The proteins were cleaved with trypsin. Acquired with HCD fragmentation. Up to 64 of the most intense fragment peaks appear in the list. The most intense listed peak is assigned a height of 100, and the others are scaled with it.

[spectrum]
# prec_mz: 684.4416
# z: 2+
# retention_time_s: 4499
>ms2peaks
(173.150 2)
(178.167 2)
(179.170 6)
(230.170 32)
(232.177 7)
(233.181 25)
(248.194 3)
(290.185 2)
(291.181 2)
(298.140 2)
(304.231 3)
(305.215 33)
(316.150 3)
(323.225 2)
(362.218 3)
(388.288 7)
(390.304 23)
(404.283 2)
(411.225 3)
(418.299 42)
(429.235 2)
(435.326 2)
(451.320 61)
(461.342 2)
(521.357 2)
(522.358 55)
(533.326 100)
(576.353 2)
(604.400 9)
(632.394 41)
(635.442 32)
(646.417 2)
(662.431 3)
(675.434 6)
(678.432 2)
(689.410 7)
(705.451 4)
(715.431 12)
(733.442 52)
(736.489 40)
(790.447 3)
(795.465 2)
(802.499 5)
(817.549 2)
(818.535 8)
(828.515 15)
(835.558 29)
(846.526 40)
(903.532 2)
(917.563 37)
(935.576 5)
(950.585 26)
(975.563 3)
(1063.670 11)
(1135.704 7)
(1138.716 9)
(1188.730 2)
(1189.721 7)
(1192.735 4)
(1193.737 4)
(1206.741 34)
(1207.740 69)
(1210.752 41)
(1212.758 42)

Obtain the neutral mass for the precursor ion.
1366.869 Da = 2 × (m/z − 1.00728).

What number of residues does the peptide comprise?
Length: 7 residues.

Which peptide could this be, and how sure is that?
[TMTpro]-LDVTLAK[TMTpro] (confident, 99%)

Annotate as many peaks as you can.
451.320 y1; 522.358 y2; 635.442 y3; 736.489 y4; 835.558 y5; 950.585 y6; 418.299 b1; 533.326 b2; 632.394 b3; 733.442 b4; 846.526 b5; 917.563 b6; 817.549 y5-H2O; 818.535 y5-NH3; 715.431 b4-H2O; 828.515 b5-H2O; 390.304 a1; 604.400 a3; 705.451 a4; 675.434 precursor-H2O++; 298.140 int. DVT-H2O; 316.150 int. DVT; 429.235 int. DVTL; 305.215 intact tag

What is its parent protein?
Microtubule-associated protein 4 (MAP4, P27816, Homo sapiens), residues 284 to 290.

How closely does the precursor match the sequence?
The error is +0.4 ppm, given a calculated m/z of 684.4413.

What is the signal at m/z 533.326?
The peak at m/z 533.326 is assigned to b2, which represents the first 2 residues (LD), charge 1+.

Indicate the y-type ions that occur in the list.
y1, y2, y3, y4, y5 and y6.